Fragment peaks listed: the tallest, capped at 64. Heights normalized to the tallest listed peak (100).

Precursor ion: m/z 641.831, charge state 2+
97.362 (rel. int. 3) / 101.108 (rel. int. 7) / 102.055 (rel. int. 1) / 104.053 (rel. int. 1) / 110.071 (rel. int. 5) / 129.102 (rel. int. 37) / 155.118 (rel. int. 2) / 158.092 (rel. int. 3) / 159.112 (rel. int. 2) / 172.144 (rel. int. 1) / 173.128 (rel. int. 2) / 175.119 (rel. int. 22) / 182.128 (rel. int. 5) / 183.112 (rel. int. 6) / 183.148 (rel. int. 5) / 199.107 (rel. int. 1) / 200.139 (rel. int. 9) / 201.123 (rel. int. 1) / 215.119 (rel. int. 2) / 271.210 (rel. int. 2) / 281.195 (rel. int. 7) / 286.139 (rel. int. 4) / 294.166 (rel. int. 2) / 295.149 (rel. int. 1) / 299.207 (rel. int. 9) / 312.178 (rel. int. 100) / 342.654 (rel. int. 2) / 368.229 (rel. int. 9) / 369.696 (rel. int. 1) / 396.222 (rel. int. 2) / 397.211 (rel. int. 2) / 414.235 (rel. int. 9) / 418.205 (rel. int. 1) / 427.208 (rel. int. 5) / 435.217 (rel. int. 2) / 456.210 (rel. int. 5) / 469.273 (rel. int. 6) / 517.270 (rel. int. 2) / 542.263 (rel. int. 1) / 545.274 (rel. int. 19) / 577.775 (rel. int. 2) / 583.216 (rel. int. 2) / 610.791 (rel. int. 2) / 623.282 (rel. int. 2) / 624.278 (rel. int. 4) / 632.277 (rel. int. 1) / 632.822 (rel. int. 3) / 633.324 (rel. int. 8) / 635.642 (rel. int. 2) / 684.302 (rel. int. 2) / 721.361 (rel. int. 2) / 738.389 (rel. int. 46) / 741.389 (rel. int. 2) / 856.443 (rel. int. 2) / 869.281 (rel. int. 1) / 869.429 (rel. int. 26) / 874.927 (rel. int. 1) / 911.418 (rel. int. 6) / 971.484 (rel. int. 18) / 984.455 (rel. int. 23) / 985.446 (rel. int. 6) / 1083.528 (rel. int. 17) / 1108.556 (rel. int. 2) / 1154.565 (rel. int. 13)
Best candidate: KAVDMPTIDHR
Confidence: 0.99
Elemental formula: C54H91N17O17S; Monoisotopic mass: 1281.6500 Da; Intensity explained: 77%; Backbone bonds with an ion: 8 of 10; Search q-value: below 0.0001; Source protein: L-aspartate--glyoxylate aminotransferase (bhcA, A1B8Z3); Residues: 21-31; Stretches of unproven order: P6-I8
Ion assignments:
175.119	y1
312.178	y2
427.208	y3
738.389	y6
369.696	y6++
869.429	y7
435.217	y7++
984.455	y8
1083.528	y9
542.263	y9++
1154.565	y10
200.139	b2
299.207	b3
414.235	b4
545.274	b5
971.484	b9
158.092	y1-NH3
294.166	y2-H2O
295.149	y2-NH3
721.361	y6-NH3
182.128	b2-H2O
183.112	b2-NH3
281.195	b3-H2O
396.222	b4-H2O
397.211	b4-NH3
101.108	a1
172.144	a2
271.210	a3
632.822	precursor-H2O++
633.324	precursor-NH3++
199.107	int(PT)
286.139	int(AVD)
104.053	imm. M
110.071	imm. H

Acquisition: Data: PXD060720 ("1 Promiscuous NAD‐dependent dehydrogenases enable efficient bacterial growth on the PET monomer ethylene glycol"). The origin of the sample is Paracoccus denitrificans SD1. Conditions of this sample: material: cells. Cleaved with trypsin. Instrument and fragmentation method: Orbitrap Exploris 480, HCD.